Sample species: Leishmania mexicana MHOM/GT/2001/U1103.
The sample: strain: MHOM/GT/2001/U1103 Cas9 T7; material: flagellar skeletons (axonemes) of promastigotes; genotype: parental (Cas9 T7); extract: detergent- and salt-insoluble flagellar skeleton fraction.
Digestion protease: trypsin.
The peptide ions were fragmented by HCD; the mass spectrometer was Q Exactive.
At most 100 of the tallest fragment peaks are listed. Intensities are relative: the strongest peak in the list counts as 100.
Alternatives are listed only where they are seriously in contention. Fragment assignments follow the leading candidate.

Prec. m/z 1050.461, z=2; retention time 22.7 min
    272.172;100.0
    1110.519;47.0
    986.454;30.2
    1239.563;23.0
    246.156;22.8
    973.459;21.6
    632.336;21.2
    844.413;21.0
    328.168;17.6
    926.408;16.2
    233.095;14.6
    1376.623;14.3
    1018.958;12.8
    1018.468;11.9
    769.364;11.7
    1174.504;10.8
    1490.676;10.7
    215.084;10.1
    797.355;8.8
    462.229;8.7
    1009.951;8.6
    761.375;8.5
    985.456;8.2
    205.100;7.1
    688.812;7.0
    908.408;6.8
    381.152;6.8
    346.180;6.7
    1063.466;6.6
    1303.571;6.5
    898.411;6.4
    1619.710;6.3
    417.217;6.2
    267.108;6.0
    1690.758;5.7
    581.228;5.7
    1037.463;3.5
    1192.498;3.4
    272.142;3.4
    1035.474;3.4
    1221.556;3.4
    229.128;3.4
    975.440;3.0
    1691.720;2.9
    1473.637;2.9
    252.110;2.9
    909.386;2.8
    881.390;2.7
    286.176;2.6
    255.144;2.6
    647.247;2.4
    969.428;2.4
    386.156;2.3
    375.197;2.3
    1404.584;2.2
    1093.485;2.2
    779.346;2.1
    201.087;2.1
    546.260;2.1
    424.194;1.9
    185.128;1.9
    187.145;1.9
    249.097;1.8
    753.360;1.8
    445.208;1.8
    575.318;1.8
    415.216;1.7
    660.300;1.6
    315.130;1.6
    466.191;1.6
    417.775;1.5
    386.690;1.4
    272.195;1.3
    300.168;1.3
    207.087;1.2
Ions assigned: 246.156 -> y2 +AR, 375.197 -> y3 +E, 462.229 -> y4 +S, 575.318 -> y5 +L, 632.336 -> y6 +G, 761.375 -> y7 +E, 908.408 -> y8 +M[Oxidation], 1037.463 -> y9 +E, 1174.504 -> y10 +H, 1303.571 -> y11 +E, 233.095 -> b2 +MT, 346.180 -> b3 +I, 417.217 -> b4 +A, 546.260 -> b5 +E, 660.300 -> b6 +N, 797.355 -> b7 +H, 926.408 -> b8 +E, 1063.466 -> b9 +H, 1192.498 -> b10 +E, 229.128 -> y2-NH3, 445.208 -> y4-NH3, 844.413 -> y8-CH4SO, 973.459 -> y9-CH4SO, 1110.519 -> y10-CH4SO, 1239.563 -> y11-CH4SO, 1376.623 -> y12-CH4SO, 1619.710 -> y14-CH4SO, 215.084 -> b2-H2O, 328.168 -> b3-H2O, 779.346 -> b7-H2O, 909.386 -> b8-NH3, 1404.584 -> b12-CH4SO, 205.100 -> a2, 769.364 -> a7, 898.411 -> a8, 1035.474 -> a9, 286.176 -> TIA internal, 315.130 -> AEN internal, 381.152 -> ENH internal, 415.216 -> TIAE internal
Candidates, best first:
1) MTIAENHEHEM[Oxidation]EGLSEAR (0.99)
Chemical formula: C84H134N26O33S2
Monoisotopic mass: 2098.9048 Da
Explained intensity: 59%
Backbone bonds with an ion: 15 of 17
Protein: Uncharacterized protein (LMXM_22_0730, E9AVQ7)
Protein's organism: Leishmania mexicana
Measured neutral mass: 2098.907 Da
Residues whose order the peaks leave open: M1-T2, A17-R18